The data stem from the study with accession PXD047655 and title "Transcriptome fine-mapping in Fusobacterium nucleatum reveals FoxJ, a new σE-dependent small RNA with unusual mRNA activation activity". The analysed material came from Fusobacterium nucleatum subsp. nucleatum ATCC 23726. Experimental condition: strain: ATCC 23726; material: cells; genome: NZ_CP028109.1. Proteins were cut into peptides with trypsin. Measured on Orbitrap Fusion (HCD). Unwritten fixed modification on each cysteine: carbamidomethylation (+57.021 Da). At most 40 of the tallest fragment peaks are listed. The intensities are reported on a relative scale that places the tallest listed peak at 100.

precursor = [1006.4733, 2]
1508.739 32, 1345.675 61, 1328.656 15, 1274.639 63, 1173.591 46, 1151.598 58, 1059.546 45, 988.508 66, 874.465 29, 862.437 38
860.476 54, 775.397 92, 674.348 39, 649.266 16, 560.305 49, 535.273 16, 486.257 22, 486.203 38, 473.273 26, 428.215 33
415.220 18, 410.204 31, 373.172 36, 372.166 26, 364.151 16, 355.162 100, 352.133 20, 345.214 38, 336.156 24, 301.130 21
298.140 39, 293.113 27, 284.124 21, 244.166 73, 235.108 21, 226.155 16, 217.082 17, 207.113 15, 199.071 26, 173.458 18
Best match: ESVGMYATNANVTNSGATPK (prob. 0.99)
Formula: C83H134N24O32S
Precursor mass error: +0.2 ppm
Share of listed intensity explained: 72%
Bond coverage: 15 of 19
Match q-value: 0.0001
Species: Fusobacterium nucleatum
Neutral mass: 2010.932 Da
Ion assignments:
mz,ion
355.162,b4-H2O
775.397,y8
244.166,y2
988.508,y10
1274.639,y13
1345.675,y14
560.305,y6
1173.591,y12
1059.546,y11
298.140,b3-H2O
674.348,y7
486.203,b5-H2O
345.214,y3
373.172,b4
1508.739,y15
874.465,y9
473.273,y5
199.071,b2-H2O
336.156,internal YAT
235.108,internal YA
352.133,internal GMY
217.082,b2
649.266,b6-H2O
226.155,y2-H2O
207.113,internal YA-CO
1328.656,y14-NH3